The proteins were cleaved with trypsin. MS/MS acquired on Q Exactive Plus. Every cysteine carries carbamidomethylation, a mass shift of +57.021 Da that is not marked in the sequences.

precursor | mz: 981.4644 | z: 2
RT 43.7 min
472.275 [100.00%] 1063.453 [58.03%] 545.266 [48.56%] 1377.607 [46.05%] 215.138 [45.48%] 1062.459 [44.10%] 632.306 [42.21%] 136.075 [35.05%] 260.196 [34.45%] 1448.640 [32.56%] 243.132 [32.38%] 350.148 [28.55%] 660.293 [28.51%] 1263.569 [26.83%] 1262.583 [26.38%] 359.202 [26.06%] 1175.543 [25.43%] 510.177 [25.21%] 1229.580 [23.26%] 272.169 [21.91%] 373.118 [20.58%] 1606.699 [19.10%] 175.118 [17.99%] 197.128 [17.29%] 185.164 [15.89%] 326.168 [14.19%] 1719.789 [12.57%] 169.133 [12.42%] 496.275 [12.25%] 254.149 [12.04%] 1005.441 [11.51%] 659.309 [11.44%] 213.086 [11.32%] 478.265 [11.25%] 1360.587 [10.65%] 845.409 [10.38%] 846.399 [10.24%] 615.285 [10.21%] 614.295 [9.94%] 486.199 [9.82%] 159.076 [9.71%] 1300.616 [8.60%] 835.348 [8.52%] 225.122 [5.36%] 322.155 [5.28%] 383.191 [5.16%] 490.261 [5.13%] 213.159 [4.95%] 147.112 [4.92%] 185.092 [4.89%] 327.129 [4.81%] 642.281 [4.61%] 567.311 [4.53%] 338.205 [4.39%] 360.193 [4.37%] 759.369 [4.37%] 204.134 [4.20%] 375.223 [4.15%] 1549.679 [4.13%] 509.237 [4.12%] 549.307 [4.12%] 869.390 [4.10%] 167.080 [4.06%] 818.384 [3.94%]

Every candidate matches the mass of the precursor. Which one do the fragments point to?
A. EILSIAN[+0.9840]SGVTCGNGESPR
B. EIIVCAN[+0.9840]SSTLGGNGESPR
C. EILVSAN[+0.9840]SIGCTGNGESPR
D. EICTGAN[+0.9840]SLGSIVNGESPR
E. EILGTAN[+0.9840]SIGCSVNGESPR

The answer is E. Matched b and y ions: 8 for A, 8 for B, 8 for C, 7 for D and 16 for E.

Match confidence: highly likely
Peak assignments: [(545.27, "y5"), (1377.61, "y13"), (215.14, "a2"), (1062.46, "y10"), (1448.64, "y14"), (243.13, "b2"), (1262.58, "y12"), (359.20, "y3"), (1175.54, "y11"), (272.17, "y2"), (1606.70, "y16"), (175.12, "y1"), (1719.79, "y17"), (496.28, "b5-H2O"), (1005.44, "y9"), (659.31, "y6"), (1360.59, "y13-NH3"), (845.41, "y8"), (159.08, "internal-GT"), (225.12, "b2-H2O"), (185.09, "internal-SP"), (642.28, "y6-NH3"), (567.31, "b6-H2O"), (338.21, "b3-H2O"), (1549.68, "y15"), (167.08, "internal-SP-H2O")]